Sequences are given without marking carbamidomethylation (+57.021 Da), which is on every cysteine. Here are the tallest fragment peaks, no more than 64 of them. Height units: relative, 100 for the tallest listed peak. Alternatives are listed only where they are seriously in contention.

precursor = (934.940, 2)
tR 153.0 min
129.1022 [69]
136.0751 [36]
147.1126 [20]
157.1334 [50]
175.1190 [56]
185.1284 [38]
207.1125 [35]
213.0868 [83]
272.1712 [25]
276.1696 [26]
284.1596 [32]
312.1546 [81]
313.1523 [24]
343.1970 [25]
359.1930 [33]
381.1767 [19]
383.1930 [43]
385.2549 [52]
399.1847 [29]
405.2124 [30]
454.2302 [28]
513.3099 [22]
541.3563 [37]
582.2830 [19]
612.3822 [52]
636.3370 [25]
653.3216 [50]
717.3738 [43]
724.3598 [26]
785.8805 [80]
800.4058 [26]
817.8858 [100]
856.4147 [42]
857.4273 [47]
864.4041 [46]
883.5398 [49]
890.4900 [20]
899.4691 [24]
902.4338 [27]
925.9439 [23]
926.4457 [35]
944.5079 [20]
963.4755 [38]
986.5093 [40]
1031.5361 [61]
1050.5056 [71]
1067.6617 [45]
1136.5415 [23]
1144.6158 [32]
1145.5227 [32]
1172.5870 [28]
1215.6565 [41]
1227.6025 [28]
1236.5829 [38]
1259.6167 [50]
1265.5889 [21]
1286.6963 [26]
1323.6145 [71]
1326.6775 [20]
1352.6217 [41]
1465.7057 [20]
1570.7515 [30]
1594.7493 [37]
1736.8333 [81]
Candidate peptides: {"AYPDVSWSVM[Oxidation]GM[Oxidation]QPLR": "near certain"}
Modified residues: oxidation on M10 and oxidation on M12 | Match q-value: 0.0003 | Order not shown by the fragments: A1-Y2, P3-V5, G11-M12, P14-L15
Identified fragments: Y immonium 136.0751; y1 175.1190; a2 207.1125; int(PDV) 312.1546; y3 385.2549; int(PDVS) 399.1847; y4 513.3099; y6 717.3738; y7-CH4SO 800.4058; y14++ 817.8858; y7 864.4041; y8-CH4SO 899.4691; y8 963.4755; y9-CH4SO 986.5093; y9 1050.5056; b11-CH4SO 1145.5227; y10-CH4SO 1172.5870; y10 1236.5829; y11-CH4SO 1259.6167; y11 1323.6145

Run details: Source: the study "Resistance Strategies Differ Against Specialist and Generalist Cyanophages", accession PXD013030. Sample details: organism: Synechococcus; treatment: cyanophage infection. Enzyme: trypsin. Fragment spectra were generated by HCD and measured on Q Exactive.